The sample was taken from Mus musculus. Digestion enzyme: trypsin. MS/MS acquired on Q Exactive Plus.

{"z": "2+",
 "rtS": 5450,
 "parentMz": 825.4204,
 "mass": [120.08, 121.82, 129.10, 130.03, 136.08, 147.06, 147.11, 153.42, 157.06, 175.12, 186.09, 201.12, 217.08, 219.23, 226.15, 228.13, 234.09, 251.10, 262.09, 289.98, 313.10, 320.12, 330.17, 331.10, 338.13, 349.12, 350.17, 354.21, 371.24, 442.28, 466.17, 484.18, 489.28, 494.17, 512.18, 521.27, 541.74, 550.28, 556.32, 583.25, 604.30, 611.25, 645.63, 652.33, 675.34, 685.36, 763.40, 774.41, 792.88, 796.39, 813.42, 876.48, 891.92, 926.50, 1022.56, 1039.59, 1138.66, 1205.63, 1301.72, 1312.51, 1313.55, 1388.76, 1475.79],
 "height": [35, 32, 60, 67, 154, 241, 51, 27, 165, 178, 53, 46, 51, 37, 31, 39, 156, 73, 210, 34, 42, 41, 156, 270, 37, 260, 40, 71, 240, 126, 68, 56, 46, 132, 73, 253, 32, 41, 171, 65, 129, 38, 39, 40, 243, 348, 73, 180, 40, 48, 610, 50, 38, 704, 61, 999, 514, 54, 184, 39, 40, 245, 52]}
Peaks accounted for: 175.12 -> y1, 371.24 -> y3, 442.28 -> y4, 556.32 -> y5, 685.36 -> y6, 813.42 -> y7, 926.50 -> y8, 1039.59 -> y9, 1138.66 -> y10, 1301.72 -> y11, 1388.76 -> y12, 1475.79 -> y13, 262.09 -> b2, 349.12 -> b3, 512.18 -> b4, 611.25 -> b5, 354.21 -> y3-NH3, 796.39 -> y7-NH3, 1022.56 -> y9-NH3, 331.10 -> b3-H2O, 494.17 -> b4-H2O, 147.06 -> a1, 234.09 -> a2, 484.18 -> a4, 583.25 -> a5, 186.09 -> internal-NA, 251.10 -> internal-SY, 320.12 -> internal-SSY-H2O, 338.13 -> internal-SSY, 350.17 -> internal-SYV, 136.08 -> Y immonium
Interpretation: C[+71.0371]SSYVLLQENAPVR
Match confidence: good, 90%
Theoretical neutral mass: 1648.8243 Da | Error: +1.2 ppm | Intensity explained: 74% | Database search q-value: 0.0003 | Protein: Polynucleotide 5'-hydroxyl-kinase NOL9 (Nol9, Q3TZX8) | Neutral mass: 1648.826 Da | Order not fixed by the main ion series: P12-V13